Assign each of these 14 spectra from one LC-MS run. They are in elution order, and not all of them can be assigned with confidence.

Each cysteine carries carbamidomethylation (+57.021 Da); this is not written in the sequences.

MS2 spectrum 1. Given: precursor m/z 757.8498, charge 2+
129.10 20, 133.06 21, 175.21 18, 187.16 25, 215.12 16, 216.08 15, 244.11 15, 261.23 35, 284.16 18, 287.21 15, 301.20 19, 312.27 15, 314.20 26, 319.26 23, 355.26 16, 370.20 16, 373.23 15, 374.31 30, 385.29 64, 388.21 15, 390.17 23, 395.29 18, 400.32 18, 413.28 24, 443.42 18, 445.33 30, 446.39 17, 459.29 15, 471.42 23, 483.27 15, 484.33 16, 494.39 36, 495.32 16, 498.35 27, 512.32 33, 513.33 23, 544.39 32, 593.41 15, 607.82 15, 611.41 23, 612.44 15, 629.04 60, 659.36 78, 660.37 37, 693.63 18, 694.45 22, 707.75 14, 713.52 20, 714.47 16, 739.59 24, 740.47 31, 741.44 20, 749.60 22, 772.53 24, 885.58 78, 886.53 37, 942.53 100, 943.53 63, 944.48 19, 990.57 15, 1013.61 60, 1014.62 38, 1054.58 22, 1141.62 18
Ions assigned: 175.21: y1 +R | 390.17: y3 +QS | 659.36: y6 +PGD | 885.58: y8 +PE | 443.42: y8²⁺ | 942.53: y9 +G | 1013.61: y10 +A | 1141.62: y12 +GA | 373.23: b4 | 355.26: b4-H2O | 483.27: b6-H2O | 611.41: b8-H2O | 544.39: a7 or y5-H2O | 660.37: y6 13C | 886.53: y8 13C | 943.53: y9 13C | 1014.62: y10 13C
Best candidate: GDISGAAGPEPGDQSR via the M+1 peak
Probability: 0.90
Modifications: none
Molecular formula: C60H96N20O26
Protein match: Uncharacterized protein (TGRH88_080630, A0A7J6K555)
Order not fixed by the main ion series: G1-S4, G5-A6, P9-E10, P11-D13, Q14-S15

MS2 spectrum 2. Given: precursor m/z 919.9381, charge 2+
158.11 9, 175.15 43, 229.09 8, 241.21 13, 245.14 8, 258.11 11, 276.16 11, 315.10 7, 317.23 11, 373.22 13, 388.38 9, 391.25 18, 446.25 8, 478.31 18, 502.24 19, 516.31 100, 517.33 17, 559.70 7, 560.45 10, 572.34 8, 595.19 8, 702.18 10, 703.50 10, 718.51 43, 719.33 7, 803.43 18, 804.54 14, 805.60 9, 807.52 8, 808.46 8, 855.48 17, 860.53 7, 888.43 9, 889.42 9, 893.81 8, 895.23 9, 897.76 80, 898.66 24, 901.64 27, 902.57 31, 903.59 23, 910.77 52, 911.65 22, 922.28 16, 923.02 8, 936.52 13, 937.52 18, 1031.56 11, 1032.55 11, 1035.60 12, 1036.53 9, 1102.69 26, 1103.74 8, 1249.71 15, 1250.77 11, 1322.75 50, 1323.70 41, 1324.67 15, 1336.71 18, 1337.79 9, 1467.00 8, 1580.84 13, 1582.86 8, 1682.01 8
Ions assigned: 175.15: y1 +R | 317.23: y3 +AA | 388.38: y4 +A | 516.31: y5 +Q | 803.43: y8 +TAD | 902.57: y9 +V | 1031.56: y10 +E | 1102.69: y11 +A | 1249.71: y12 +F | 1336.71: y13 +S | 1580.84: y15 +DE | 258.11: b2 +TR | 373.22: b3 +D | 502.24: b4 +E | 807.52: b7 +SFA | 936.52: b8 +E | 1035.60: b9 +V | 1322.75: b12 +TAD | 158.11: y1-NH3 | 229.09: y2-NH3 | 241.21: b2-NH3 | 572.34: b5-NH3 | 718.51: b6-H2O | 910.77: parent-H2O²⁺ | 517.33: y5 13C | 903.59: y9 13C | 1036.53: b9 13C | 1103.74: y11 13C | 1250.77: y12 13C | 1323.70: b12 13C | 1337.79: y13 13C
Best candidate: TRDESFAEVTADQAAAR via the M+1 peak
Probability: 0.99
Modifications: none
Molecular formula: C75H120N24O30
Protein match: Uncharacterized protein (TGME49_292950, A0A125YMU5)
Order not fixed by the main ion series: T1-R2, T10-D12

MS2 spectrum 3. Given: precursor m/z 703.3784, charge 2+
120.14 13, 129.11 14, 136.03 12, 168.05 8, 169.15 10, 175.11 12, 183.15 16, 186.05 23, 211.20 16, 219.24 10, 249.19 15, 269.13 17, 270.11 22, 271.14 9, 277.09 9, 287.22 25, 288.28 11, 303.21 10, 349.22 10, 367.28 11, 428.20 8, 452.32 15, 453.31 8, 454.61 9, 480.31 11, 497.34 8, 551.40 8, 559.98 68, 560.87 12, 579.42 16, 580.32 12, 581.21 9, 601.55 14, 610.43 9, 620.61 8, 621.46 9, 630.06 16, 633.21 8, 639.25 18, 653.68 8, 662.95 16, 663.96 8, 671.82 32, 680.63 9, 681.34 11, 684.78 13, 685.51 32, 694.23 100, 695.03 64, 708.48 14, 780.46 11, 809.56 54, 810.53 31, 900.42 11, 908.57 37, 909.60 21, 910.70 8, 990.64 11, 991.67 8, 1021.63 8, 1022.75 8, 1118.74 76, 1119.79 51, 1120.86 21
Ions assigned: 303.21: y2 +RK | 579.42: y4 +FE | 708.48: y5 +E | 809.56: y6 +T | 908.57: y7 +V | 1021.63: y8 +L | 1118.74: y9 +P | 559.98: y9²⁺ | 610.43: y10²⁺ +T | 186.05: b2 +QG | 287.22: b3 +T | 497.34: b5 +PL | 129.11: y1-H2O | 169.15: b2-NH3 | 269.13: b3-H2O | 270.11: b3-NH3 | 367.28: b4-NH3 | 480.31: b5-NH3 | 630.06: b11²⁺ or y11-H2O²⁺ | 694.23: parent-H2O²⁺ | 120.14: imm(F) | 810.53: y6 13C | 909.60: y7 13C | 1119.79: y9 13C
Best candidate: QGTPLVTEFERK via the M+1 peak
Probability: 0.99
Modifications: none
Molecular formula: C62H101N17O20
Protein match: Uncharacterized protein (TGME49_264040, S8F8E7)
Order not fixed by the main ion series: Q1-G2, F9-E10, R11-K12

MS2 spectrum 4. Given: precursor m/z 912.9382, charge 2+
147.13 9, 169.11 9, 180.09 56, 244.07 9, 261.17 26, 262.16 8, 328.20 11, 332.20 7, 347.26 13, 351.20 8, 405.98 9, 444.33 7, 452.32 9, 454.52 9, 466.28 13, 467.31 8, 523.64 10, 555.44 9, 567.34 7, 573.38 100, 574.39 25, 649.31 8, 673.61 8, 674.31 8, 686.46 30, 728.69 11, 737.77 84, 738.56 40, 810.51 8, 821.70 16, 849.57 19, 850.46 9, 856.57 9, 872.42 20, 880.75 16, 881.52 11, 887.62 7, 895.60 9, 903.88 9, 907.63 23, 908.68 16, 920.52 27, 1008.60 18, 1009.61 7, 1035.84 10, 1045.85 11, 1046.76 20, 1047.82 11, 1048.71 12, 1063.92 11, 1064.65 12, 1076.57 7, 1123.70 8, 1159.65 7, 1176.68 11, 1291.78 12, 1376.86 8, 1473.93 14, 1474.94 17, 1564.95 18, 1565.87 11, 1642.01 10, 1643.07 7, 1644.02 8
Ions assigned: 147.13: y1 +K | 347.26: y3 +TV | 573.38: y5 +PE | 686.46: y6 +L | 849.57: y7 +Y | 920.52: y8 +A | 1048.71: y9 +Q | 1176.68: y10 +Q | 1291.78: y11 +D | 856.57: y15²⁺ | 261.17: b2 +LM(+15.99) | 649.31: b6 | 555.44: y5-H2O | 1159.65: y10-NH3 | 903.88: parent-H2O²⁺ | 574.39: y5 13C | 850.46: y7 13C
Best candidate: LM(+15.99)N(+0.98)SADQQAYLPETVK
Probability: 0.95
Modifications: oxidation on M2 and deamidation on N3
Molecular formula: C78H125N19O29S
Protein match: Uncharacterized protein (TGME49_266630, A0A125YLZ6)
Order not fixed by the main ion series: N3-A5, P12-E13, T14-V15

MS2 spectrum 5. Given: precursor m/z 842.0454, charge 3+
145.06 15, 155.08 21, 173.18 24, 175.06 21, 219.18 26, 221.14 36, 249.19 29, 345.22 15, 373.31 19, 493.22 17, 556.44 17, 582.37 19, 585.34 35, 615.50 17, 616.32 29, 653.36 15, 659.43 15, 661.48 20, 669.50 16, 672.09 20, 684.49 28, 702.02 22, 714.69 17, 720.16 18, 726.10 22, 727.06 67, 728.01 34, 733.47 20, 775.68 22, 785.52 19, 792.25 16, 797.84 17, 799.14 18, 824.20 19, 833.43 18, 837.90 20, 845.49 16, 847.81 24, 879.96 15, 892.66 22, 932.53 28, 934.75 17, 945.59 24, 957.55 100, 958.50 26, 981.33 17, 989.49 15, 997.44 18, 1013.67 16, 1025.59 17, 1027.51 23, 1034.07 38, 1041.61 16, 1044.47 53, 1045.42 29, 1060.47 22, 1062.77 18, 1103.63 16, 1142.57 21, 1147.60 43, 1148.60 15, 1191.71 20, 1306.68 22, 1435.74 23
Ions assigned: 175.06: y1 +R | 585.34: y4 +CYS | 684.49: y5 +V | 785.52: y6 +T | 945.59: y7 +C | 1060.47: y8 +D | 1147.60: y9 +S | 173.18: b2 +TA | 373.31: b4 +EA | 1041.61: b10 | 1142.57: b11 +T | 615.50: b12²⁺ +S | 155.08: b2-H2O | 145.06: a2 | 345.22: a4 | 1013.67: a10 | 1148.60: y9 13C
Best candidate: TAEAIKNALETSM(+15.99)SDCTVCYSR via the M+1 peak
Probability: 0.99
Modifications: oxidation on M13
Molecular formula: C101H167N29O40S3
Protein match: Transmembrane protein (TGME49_311230, A0A125YPQ0)
Order not fixed by the main ion series: T1-A2, E3-A4, I5-E10, C19-S21

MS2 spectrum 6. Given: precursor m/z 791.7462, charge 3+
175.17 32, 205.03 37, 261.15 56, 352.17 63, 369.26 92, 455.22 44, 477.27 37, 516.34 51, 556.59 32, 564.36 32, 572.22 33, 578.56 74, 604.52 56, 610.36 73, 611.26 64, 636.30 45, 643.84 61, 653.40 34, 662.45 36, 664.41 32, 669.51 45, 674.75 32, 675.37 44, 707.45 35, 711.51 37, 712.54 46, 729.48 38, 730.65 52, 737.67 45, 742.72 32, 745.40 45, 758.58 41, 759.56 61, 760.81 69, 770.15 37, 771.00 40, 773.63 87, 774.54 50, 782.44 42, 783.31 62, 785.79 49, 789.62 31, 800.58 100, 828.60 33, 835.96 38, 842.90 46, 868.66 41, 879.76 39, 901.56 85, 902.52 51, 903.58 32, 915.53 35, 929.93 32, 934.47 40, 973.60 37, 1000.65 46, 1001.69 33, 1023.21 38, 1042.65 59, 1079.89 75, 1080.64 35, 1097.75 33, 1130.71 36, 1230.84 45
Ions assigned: 175.17: y1 +R | 369.26: y3 +PP | 516.34: y4 +F | 828.60: y7 +AQI | 915.53: y8 +S | 1023.21: y19²⁺ | 1079.89: y20²⁺ +L | 1042.65: b10 | 729.48: b14²⁺ | 785.79: parent-H2O³⁺
Best candidate: LTLSARPSESSAQESAQIFPPR via the M+1 peak
Probability: 0.85
Modifications: none
Molecular formula: C102H166N30O35
Protein match: Nucleoporin autopeptidase (TGME49_259640, A0A125YI50)
Order not fixed by the main ion series: L1-T2, S4-S10, S11-E14, A16-I18

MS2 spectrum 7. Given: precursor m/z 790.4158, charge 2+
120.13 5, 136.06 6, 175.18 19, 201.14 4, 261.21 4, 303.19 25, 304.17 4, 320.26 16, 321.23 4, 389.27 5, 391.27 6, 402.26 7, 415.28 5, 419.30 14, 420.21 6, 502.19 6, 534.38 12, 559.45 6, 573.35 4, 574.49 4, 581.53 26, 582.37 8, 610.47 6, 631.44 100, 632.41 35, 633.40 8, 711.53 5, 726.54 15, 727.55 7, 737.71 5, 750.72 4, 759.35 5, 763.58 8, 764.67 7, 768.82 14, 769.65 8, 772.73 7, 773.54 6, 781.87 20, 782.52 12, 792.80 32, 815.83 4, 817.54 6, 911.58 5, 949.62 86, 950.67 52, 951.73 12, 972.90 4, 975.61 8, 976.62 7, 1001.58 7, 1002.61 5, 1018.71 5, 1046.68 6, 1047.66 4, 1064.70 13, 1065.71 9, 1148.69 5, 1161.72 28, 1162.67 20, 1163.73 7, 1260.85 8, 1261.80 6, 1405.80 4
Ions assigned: 175.18: y1 +R | 763.58: y7 | 949.62: y9 +GE | 1064.70: y10 +N(+0.98) | 1161.72: y11 +P | 581.53: y11²⁺ | 1260.85: y12 +V | 320.26: b2 +YR | 419.30: b3 +V | 631.44: b5 +PN(+0.98) | 817.54: b7 +GE | 1001.58: b9 +LA | 1148.69: b10 +F | 1405.80: b13 +GTV | 415.28: y4-NH3 | 1046.68: y10-H2O | 303.19: b2-NH3 | 402.26: b3-NH3 | 391.27: a3 | 120.13: imm(F) | 420.21: b3 13C | 632.41: b5 13C | 950.67: y9 13C | 1002.61: b9 13C | 1065.71: y10 13C | 1162.67: y11 13C | 1261.80: y12 13C
Best candidate: YRVPN(+0.98)GELAFGTVR
Probability: 0.99
Modifications: deamidation on N5
Molecular formula: C71H110N20O21
Protein match: PDI family protein (TGME49_225790, A0A125YFI4)
Order not fixed by the main ion series: Y1-R2, G6-E7, L8-A9, G11-V13

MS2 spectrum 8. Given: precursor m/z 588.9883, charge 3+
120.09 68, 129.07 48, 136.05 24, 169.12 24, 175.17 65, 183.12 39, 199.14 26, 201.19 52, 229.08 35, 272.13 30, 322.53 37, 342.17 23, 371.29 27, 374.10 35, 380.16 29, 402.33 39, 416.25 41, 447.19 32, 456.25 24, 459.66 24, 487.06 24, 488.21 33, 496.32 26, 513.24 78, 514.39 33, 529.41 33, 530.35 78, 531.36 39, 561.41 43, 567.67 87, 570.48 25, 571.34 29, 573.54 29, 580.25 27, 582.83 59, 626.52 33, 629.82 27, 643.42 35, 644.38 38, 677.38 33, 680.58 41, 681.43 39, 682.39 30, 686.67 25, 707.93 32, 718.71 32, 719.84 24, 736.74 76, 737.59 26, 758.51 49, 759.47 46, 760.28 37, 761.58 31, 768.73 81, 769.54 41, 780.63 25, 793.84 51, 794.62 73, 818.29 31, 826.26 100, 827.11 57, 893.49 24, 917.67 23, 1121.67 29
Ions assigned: 175.17: y1 +R | 402.33: y3 +VK | 530.35: y4 +Q | 643.42: y5 +I | 758.51: y6 +D | 380.16: y6²⁺ | 768.73: y12²⁺ | 826.26: y13²⁺ +D | 229.08: b2 +LD | 1121.67: b9 | 561.41: b9²⁺ | 201.19: a2 | 571.34: a5 | 582.83: parent-H2O³⁺ | 120.09: imm(F)
Best candidate: LDVDRM(+15.99)LFDIQVKR via the M+1 peak
Probability: 0.98
Modifications: oxidation on M6
Molecular formula: C77H130N22O23S
Protein match: Alpha-1,4 glucan phosphorylase (TGME49_310670, S8EYF4)
Order not fixed by the main ion series: V3-F8, V12-K13

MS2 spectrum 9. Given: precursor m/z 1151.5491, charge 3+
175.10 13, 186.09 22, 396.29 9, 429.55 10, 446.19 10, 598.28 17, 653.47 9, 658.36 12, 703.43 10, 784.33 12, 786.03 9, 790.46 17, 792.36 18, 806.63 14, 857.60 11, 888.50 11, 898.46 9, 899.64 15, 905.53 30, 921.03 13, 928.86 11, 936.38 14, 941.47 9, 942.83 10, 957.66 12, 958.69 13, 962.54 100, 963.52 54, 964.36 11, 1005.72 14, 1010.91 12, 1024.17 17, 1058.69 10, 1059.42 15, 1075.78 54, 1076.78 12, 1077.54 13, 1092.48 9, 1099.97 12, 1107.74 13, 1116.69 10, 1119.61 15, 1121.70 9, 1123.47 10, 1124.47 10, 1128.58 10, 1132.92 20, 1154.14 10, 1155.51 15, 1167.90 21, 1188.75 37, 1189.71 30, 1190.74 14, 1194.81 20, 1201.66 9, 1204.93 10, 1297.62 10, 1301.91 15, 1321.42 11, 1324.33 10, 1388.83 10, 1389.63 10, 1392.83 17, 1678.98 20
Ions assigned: 175.10: y1 +R | 703.43: y7 | 790.46: y8 +S | 905.53: y9 +D | 962.54: y10 +G | 1075.78: y11 +L | 1188.75: y12 +L | 1301.91: y13 +L | 1388.83: y14 +S | 1132.92: b22²⁺ | 1058.69: y11-NH3 | 898.46: b9-H2O | 963.52: y10 13C | 1076.78: y11 13C | 1189.71: y12 13C
Best candidate: VGKEENSTAESTEQGQVDSSSLLLGDSGGETALR via the M+1 peak
Probability: 0.75
Alternatives: VGKEEN(+0.98)STAESTEQGQVDSSSLLLGDSGGETALR 0.15
Protein match: Transmembrane protein (TGME49_311210, S8EUS1)

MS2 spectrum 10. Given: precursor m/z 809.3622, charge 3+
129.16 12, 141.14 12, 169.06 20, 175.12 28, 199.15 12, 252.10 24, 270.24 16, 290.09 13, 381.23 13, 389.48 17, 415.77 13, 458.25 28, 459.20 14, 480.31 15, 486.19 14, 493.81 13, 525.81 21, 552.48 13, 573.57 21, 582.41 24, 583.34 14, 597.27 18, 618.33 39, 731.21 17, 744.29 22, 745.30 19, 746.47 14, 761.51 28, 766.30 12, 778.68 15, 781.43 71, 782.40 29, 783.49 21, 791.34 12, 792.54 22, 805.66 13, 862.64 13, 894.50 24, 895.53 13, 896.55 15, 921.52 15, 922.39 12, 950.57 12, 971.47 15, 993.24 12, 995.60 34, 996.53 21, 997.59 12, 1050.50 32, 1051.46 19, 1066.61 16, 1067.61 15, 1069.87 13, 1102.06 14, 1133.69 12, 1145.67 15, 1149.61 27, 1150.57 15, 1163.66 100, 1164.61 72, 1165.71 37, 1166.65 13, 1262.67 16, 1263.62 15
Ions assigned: 175.12: y1 +R | 458.25: y4 +PAD | 618.33: y5 +C | 781.43: y6 +Y | 894.50: y7 +L | 995.60: y8 +T | 1066.61: y9 +A | 1163.66: y10 +P | 582.41: y10²⁺ | 761.51: b6 | 921.52: b7 +C | 1050.50: b8 +E | 1262.67: b10 +VL | 1145.67: y10-H2O | 782.40: y6 13C | 895.53: y7 13C | 996.53: y8 13C | 1051.46: b8 13C | 1164.61: y10 13C | 1263.62: b10 13C
Best candidate: QPVCEM(+15.99)CEVLPATLYCPADR via the M+1 peak
Probability: 0.99
Modifications: oxidation on M6
Molecular formula: C101H161N27O34S4
Protein match: B-box zinc finger domain-containing protein (TGME49_242320, A0A125YZK2)
Order not fixed by the main ion series: Q1-M6, V9-L10, P17-D19

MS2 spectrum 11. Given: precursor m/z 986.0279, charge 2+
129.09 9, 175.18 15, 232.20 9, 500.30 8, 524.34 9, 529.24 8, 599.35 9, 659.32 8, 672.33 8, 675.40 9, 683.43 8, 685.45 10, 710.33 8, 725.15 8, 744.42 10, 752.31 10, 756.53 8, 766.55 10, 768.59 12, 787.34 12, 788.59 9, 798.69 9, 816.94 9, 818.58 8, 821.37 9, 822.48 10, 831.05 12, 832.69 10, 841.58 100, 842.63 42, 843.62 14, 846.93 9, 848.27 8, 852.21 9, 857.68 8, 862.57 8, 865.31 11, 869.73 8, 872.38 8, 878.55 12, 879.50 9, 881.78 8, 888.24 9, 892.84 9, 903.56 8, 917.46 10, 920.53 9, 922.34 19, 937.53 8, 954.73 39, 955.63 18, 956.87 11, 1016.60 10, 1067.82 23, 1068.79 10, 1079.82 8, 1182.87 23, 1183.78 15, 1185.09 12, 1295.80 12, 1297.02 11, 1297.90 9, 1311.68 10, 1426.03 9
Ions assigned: 175.18: y1 +R | 232.20: y2 +G | 744.42: y7 | 841.58: y8 +P | 954.73: y9 +L | 1067.82: y10 +L | 1182.87: y11 +D | 892.84: y16²⁺ | 675.40: b6 | 903.56: b8 +LD | 1016.60: b9 +L | 529.24: y5 or b5-NH3 | 1295.80: y12 or b12-H2O | 842.63: y8 13C | 955.63: y9 13C | 1068.79: y10 13C | 1183.78: y11 13C
Best candidate: VSEETELDLLPSQLAIGR via the M+1 peak
Probability: 0.99
Modifications: none
Molecular formula: C85H144N22O31
Protein match: Ribosomal protein L9, N-terminal domain-containing protein (TGME49_214870, S8G4D4)
Order not fixed by the main ion series: V1-S2, E3-E6, S12-I16

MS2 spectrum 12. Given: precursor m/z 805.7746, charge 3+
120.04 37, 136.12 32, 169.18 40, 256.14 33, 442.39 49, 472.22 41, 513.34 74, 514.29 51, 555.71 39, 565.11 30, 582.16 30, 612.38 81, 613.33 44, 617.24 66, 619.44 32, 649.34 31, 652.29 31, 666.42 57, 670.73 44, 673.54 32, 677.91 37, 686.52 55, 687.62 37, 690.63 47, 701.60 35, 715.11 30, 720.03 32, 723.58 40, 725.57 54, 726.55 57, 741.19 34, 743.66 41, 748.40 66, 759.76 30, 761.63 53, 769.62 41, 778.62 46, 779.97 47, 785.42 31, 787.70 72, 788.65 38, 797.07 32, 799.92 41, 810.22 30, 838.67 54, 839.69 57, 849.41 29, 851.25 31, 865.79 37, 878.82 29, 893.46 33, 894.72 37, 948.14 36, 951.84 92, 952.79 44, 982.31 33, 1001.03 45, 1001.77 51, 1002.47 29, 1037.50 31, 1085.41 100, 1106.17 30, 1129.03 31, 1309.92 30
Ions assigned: 442.39: y4 | 612.38: y6 +VA | 725.57: y7 +L | 838.67: y8 +L | 1309.92: y12 | 759.76: y14²⁺ +HA | 865.79: y16²⁺ +IV | 1001.03: y19²⁺ +VGD | 1085.41: y21²⁺ +PA | 1129.03: y22²⁺ +S | 513.34: b6 or y5 | 951.84: y18²⁺ or b19²⁺
Best candidate: ASSPAVGDIVHANEEVLLVAGLPR via the M+1 peak
Probability: 0.99
Modifications: none
Molecular formula: C106H176N30O34
Protein match: Spc97 / Spc98 family protein (TGME49_263510, S8GD76)
Order not fixed by the main ion series: A1-S2, P4-A5, V6-D8, I9-V10, H11-A12, N13-V16, V19-A20, G21-R24

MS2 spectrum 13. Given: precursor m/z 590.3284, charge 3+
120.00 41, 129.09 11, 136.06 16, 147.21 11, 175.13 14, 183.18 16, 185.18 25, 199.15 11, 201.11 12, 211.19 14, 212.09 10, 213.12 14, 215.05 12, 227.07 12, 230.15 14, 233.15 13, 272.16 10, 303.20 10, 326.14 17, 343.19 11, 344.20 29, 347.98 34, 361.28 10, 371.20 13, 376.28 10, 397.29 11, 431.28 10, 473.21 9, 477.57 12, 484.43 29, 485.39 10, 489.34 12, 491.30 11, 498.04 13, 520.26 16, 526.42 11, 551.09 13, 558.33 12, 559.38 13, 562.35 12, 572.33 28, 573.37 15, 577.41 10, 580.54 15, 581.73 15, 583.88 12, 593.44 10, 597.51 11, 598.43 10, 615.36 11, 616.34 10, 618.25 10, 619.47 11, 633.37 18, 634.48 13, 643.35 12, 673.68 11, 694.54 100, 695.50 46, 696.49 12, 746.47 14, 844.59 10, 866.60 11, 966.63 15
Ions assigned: 175.13: y1 +R | 272.16: y2 +P | 371.20: y3 +V | 484.43: y4 +L | 597.51: y5 +L | 694.54: y6 +P | 347.98: y6²⁺ | 520.26: b5 | 633.37: b6 +L | 746.47: b7 +L | 615.36: b6-H2O | 120.00: a1 | 485.39: y4 13C | 695.50: y6 13C
Best candidate: M(+15.99)DSVALLNDVPLLVPR via the M+1 peak
Probability: 0.99
Modifications: oxidation on M1
Molecular formula: C78H134N20O24S
Protein match: FACT complex subunit SSRP1 (SSRP1, A0A125YVQ6)
Order not fixed by the main ion series: M1-A5, N8-V10

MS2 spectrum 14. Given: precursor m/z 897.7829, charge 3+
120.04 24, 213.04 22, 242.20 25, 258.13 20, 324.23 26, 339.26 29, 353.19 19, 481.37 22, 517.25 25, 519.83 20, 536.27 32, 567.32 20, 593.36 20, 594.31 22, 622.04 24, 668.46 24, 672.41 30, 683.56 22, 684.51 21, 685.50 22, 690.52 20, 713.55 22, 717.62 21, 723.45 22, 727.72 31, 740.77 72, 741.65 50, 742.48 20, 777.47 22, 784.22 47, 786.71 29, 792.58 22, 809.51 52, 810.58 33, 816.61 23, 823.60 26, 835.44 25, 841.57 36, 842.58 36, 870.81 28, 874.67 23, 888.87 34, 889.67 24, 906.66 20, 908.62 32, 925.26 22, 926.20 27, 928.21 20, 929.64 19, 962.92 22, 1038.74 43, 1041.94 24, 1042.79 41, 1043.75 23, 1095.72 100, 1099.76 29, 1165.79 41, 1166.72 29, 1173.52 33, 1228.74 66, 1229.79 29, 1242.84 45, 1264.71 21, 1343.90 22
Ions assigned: 809.51: y6 | 908.62: y7 +V | 1165.79: y9 +EQ | 1264.71: y10 +V | 242.20: b2 +QI | 841.57: b7 | 792.58: y6-NH3 | 481.37: b4-NH3 | 723.45: b6-NH3 | 823.60: b7-H2O | 810.58: y6 13C | 1166.72: y9 13C
Best candidate: QIQQLETPSLQCVEQVYEELQK via the M+1 peak
Probability: 0.90
Modifications: only the fixed ones
Molecular formula: C116H188N30O41S
Order not fixed by the main ion series: Q1-I2, Q3-T7, P8-C12, E14-Q15, Y17-K22

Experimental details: The origin of the sample is Toxoplasma gondii. Enzyme: trypsin. Measured on Orbitrap Eclipse. Low-resolution MS/MS; allow 0.5 m/z on fragment masses.